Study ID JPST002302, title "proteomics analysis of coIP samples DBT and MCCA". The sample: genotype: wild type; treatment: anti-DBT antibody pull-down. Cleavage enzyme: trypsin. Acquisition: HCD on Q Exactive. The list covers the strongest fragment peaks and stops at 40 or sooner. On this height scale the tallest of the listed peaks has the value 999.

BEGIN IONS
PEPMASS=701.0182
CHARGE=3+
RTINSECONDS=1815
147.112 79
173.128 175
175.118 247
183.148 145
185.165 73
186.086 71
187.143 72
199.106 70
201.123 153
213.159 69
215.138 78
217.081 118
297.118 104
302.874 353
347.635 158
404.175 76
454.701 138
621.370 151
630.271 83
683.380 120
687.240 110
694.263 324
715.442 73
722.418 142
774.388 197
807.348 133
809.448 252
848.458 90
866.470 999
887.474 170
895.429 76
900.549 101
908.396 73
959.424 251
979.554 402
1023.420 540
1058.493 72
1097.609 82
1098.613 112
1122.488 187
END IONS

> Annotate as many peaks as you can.
866.470 = y8; 1023.420 = b8; 979.554 = y9; 694.263 = b5; 809.448 = y7; 959.424 = b8-CH4SO; 175.118 = y1; 1122.488 = b9; 173.128 = SL-CO internal; 347.635 = b5 2+; 201.123 = SL internal; 621.370 = y5; 722.418 = y6; 454.701 = b7 2+; 807.348 = b6; 217.081 = TD internal; 848.458 = y8-H2O; 215.138 = IT internal; 404.175 = b6 2+; 908.396 = b7; 185.165 = VL-CO internal; 187.143 = IT-CO internal; 1058.493 = b9-CH4SO; 213.159 = VL internal

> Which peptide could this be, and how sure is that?
RM(ox)NM(ox)EITDVLGSTSLFVR - near certain, 99%